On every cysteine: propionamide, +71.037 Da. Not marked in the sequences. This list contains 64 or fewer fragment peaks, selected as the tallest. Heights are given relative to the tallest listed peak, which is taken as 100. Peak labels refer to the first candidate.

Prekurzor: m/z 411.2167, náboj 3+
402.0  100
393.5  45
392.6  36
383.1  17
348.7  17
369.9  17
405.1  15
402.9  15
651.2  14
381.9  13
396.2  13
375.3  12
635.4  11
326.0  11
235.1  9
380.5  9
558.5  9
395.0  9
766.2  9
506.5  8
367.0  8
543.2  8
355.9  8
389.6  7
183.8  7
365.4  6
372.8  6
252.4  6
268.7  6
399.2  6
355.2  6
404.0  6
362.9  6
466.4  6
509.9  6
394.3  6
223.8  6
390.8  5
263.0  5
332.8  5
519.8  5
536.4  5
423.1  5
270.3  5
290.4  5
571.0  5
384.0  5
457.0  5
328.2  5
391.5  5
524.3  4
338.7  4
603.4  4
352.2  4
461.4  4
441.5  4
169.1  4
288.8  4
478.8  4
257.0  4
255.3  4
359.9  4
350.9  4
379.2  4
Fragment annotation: y3 at 423.1, y5 at 651.2, y5++ at 326.0, y6 at 766.2, b3 at 367.0, b4 at 466.4, b6++ at 348.7, b7-H2O++ at 396.2
Top candidate: RLPVDDIM(ox)EK
ID confidence: 99%
Close rivals: none found
Modifications: oxidation on M8
Elemental formula: C52H90N14O18S
Calculated monoisotopic mass: 1230.6278 Da
Explained intensity: 13%
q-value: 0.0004
Source protein: Uncharacterized protein (CPZ25_000625, A0A4P9C3F6)
Residues: 68-77
Protein's organism: Eubacterium maltosivorans
Residues whose order the peaks leave open: R1-P3, M8-K10

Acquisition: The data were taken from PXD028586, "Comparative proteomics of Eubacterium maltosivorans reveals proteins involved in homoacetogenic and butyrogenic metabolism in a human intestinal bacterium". The sample was prepared from Eubacterium maltosivorans. Recorded for this sample: material: cells; time: late exponential phase. Enzyme used for proteolysis: trypsin. Precursors were fragmented using CID; instrument: LTQ Orbitrap. Fragments were measured at unit resolution, so match them within 0.5 m/z.